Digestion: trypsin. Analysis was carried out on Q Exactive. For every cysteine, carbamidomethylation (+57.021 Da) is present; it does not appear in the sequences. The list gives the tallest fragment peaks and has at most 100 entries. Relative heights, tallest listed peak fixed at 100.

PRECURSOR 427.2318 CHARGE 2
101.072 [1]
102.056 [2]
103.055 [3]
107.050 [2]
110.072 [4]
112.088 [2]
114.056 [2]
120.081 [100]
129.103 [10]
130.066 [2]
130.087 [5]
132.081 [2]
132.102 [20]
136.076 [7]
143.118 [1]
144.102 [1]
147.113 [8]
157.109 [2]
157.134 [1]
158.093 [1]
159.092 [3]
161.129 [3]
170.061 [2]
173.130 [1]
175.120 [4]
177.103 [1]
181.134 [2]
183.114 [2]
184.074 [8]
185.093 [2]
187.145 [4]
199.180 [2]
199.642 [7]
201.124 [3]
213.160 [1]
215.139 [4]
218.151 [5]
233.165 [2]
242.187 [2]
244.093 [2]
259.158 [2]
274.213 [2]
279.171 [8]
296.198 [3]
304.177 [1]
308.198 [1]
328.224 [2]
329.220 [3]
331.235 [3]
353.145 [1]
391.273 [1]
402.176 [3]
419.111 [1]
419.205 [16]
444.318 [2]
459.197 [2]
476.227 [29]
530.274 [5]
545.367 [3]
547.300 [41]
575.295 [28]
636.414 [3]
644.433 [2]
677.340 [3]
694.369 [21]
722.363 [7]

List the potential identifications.
1. RFDGVFL (prob. 90%)

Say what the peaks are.
112.088: imm R-17, 120.081: imm F, 132.102: y1, 279.171: y2, 304.177: b2, 402.176: b3-17, 419.205: b3, 459.197: b4-17, 476.227: b4, 547.300: a5, 575.295: b5, 694.369: a6, 722.363: b6

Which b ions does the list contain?
b2, b3, b4, b5 and b6.

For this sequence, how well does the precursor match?
Theoretical m/z 427.2320; mass error -0.4 ppm.